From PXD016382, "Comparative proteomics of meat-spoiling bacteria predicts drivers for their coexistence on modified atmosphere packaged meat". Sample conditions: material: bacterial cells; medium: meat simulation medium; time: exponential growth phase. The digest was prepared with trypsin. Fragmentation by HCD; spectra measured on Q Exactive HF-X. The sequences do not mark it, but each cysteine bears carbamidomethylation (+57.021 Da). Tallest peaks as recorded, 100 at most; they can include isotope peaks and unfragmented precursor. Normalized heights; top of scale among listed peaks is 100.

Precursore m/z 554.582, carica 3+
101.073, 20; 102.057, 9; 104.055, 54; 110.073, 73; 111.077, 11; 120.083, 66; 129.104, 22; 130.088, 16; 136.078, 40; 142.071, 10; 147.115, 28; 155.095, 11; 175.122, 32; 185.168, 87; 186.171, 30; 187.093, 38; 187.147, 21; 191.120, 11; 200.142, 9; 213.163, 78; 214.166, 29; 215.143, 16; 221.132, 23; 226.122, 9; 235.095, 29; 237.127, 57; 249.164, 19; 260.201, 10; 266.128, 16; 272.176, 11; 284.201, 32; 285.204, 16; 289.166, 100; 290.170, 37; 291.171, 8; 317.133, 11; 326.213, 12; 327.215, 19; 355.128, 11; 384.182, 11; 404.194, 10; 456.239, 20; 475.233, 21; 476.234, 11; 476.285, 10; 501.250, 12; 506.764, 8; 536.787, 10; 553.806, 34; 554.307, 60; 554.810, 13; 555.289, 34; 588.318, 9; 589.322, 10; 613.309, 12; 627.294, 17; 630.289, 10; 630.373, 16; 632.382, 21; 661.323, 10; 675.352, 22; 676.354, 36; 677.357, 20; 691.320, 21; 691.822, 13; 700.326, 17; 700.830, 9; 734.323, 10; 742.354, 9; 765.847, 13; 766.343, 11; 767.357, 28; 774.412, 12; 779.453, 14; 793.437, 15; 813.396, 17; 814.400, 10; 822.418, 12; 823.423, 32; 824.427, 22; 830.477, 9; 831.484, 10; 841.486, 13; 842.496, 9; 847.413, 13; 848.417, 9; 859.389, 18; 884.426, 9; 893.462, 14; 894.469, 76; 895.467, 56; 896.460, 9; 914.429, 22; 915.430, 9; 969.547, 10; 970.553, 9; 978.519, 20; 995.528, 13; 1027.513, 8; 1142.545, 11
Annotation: 175.122 y(1) +R | 501.250 y(3) +YY | 767.357 y(5) +HE | 384.182 y(5)^2 | 914.429 y(6) +F | 1027.513 y(7) +L | 1142.545 y(8) +D | 700.326 y(10)^2 +EQ | 765.847 y(11)^2 +M | 627.294 y(9)-NH3^2 | 691.320 y(10)-H2O^2 | 235.095 a(2) | 101.073 imm(Q) | 102.057 imm(E) | 104.055 imm(M) | 110.073 imm(H) | 120.083 imm(F) | 136.078 imm(Y) | 111.077 imm(H) isotope | 691.822 y(10)-H2O^2 isotope | 700.830 y(10)^2 isotope | 766.343 y(11)^2 isotope | 915.430 y(6) isotope
First choice: MMEQDLFHEYYR (high)
Modifications: none
Molecular formula: C74H104N18O22S2
Monoisotopic mass: 1660.7014 Da
Matched intensity: 25%
Protein: Homoserine kinase (thrB, A0AAW8RB43)
Protein positions: 207-218
Species: Carnobacterium divergens
Order not fixed by the main ion series: E3-Q4, H8-E9
Likely interfering peptide: LTDFGVTLSR/2 at m/z 554.81, with 215.143 b(2) | 476.285 y(4) | 632.382 y(6) | 779.453 y(7) | 995.528 y(9)